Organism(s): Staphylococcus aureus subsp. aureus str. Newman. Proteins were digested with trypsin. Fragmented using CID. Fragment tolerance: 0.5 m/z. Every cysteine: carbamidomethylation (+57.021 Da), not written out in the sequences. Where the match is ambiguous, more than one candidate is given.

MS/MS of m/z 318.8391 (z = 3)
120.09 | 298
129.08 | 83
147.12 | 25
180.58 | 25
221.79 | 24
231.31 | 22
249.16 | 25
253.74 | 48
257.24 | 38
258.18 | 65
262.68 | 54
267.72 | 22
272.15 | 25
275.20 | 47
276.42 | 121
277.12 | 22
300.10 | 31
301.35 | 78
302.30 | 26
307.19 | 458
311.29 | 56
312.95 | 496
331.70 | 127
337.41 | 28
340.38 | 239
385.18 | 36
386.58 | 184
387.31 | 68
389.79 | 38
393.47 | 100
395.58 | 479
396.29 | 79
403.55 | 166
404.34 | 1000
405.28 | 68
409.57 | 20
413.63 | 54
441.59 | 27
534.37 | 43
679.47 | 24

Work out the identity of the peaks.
{"404.34": "y(6) 2+", "312.95": "p-H2O 3+", "395.58": "a(3) or y(6)-H2O 2+", "120.09": "Imm-F", "340.38": "y(5) 2+", "403.55": "y(3)", "276.42": "b(2)", "679.47": "y(5)"}

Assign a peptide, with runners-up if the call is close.
1. FKFEQQK | 95%

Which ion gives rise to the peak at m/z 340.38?
m/z 340.38 = y(5) 2+; the last 5 residues (FEQQK), charge 2+.

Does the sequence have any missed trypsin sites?
Missed cleavage count: 1; located after K2.